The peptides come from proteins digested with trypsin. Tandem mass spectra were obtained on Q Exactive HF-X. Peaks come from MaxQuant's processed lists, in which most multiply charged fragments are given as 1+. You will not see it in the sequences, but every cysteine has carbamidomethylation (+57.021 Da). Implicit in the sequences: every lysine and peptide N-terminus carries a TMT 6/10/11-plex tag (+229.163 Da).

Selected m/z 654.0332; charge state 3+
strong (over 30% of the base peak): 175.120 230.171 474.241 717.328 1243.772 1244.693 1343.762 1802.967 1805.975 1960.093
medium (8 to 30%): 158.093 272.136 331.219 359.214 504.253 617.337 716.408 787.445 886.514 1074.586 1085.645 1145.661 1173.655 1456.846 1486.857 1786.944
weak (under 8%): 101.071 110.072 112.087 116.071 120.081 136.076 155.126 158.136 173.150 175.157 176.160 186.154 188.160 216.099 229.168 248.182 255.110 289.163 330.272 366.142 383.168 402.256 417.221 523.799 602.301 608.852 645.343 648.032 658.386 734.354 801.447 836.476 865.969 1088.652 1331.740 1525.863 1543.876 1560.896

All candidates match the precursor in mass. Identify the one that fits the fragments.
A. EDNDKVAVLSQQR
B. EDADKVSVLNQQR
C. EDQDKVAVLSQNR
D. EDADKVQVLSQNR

EDQDKVAVLSQNR, labeled C. Matched b and y fragment ions: 5 for A, 5 for B, 22 for C and 15 for D.

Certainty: very high
Fragment matches: [(175.120, "y1"), (289.163, "y2"), (417.221, "y3"), (504.253, "y4"), (617.337, "y5"), (716.408, "y6"), (787.445, "y7"), (886.514, "y8"), (1243.772, "y9"), (1486.857, "y11"), (801.447, "y12^2"), (359.214, "b1"), (474.241, "b2"), (602.301, "b3"), (717.328, "b4"), (1074.586, "b5"), (1173.655, "b6"), (1244.693, "b7"), (1343.762, "b8"), (1456.846, "b9"), (1543.876, "b10"), (836.476, "b11^2"), (158.093, "y1-NH3"), (272.136, "y2-NH3"), (1525.863, "b10-H2O"), (331.219, "a1"), (1145.661, "a6"), (648.032, "prec-H2O^3"), (1960.093, "prec"), (216.099, "internal SQ"), (101.071, "immonium Q"), (112.087, "immonium R-NH3"), (230.171, "whole tag")]